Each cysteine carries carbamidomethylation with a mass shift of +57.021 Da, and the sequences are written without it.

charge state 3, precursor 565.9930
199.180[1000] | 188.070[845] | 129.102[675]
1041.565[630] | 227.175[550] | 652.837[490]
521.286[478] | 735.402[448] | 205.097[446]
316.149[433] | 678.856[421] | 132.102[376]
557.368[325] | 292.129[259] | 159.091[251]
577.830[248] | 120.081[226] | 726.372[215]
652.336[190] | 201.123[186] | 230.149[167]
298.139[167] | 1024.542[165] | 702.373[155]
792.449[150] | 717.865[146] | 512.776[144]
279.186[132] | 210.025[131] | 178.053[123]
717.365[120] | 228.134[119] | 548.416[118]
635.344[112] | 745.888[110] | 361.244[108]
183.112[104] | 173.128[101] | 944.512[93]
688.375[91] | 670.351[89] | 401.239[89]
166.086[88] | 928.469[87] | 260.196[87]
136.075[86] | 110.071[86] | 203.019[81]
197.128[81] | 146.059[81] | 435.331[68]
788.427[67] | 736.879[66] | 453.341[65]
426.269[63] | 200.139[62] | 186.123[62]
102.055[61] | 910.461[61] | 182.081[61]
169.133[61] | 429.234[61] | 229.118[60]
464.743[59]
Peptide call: LLLSDLPGVREKENL (near certain)
Modified residues: none; Calculated monoisotopic mass: 1694.9567 Da; Matched intensity: 44%; Bonds covered: 8 of 14; Protein match: ATP synthase subunit s, mitochondrial (DMAC2L, Q99766); Location: 168-182; Protein's organism: Homo sapiens; Measured neutral mass: 1694.957 Da
Identified fragments: 132.102 is y1 | 788.427 is y6 | 944.512 is y8 | 1041.565 is y9 | 521.286 is y9^2 | 577.830 is y10^2 | 635.344 is y11^2 | 678.856 is y12^2 | 735.402 is y13^2 | 227.175 is b2 | 228.134 is y2-18 | 229.118 is y2-17 | 1024.542 is y9-17 | 512.776 is y9-17^2 | 670.351 is y12-17^2 | 199.180 is a2 | 298.139 is int(LSD-18) | 316.149 is int(LSD) | 429.234 is int(LLSD) | 102.055 is imm. E

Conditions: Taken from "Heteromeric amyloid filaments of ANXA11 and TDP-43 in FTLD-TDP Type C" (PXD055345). Organism: Homo sapiens. Recorded for this sample: material: prefrontal cortex, sarkosyl-insoluble filament extract; clinical group: FTLD-TDP type C; extract: sarkosyl-insoluble, chymotrypsin digest; fraction: 1. The proteins underwent chymotrypsin digestion. Peptides were fragmented with HCD and the spectra were recorded on Q Exactive Plus.